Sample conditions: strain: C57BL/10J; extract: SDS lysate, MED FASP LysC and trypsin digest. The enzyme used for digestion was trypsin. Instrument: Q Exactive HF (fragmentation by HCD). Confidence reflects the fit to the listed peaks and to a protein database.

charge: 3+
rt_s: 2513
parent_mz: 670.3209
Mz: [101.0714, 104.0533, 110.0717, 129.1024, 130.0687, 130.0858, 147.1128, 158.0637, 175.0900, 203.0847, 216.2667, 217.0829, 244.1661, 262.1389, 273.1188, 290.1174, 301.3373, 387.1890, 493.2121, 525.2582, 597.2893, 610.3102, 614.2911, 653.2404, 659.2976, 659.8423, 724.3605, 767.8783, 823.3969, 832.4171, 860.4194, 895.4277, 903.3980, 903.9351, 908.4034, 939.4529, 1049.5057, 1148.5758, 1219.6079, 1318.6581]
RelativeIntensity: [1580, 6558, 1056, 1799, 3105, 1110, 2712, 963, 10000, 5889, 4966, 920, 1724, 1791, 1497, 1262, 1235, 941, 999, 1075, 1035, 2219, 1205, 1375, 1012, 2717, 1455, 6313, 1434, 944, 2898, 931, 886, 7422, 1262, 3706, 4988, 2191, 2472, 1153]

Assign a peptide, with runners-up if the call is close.
MASGQSEVAVGMSREQVDK, near certain, 99%

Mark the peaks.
[(101.0714, "immonium Q"), (104.0533, "immonium M"), (129.1024, "y1-H2O"), (130.0858, "y1-NH3"), (147.1128, "y1"), (175.0900, "a2"), (203.0847, "b2"), (217.0829, "internal-SE"), (262.1389, "y2"), (273.1188, "internal-SGQ"), (290.1174, "b3"), (387.1890, "internal-SEVA"), (525.2582, "y9++"), (610.3102, "y11++"), (659.8423, "y12++"), (724.3605, "y13++"), (767.8783, "y14++"), (823.3969, "y15-NH3++"), (860.4194, "y16++"), (895.4277, "y17-NH3++"), (903.9351, "y17++"), (939.4529, "y18++"), (1049.5057, "y9"), (1148.5758, "y10"), (1219.6079, "y11")]

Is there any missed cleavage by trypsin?
The count is 1, after R14.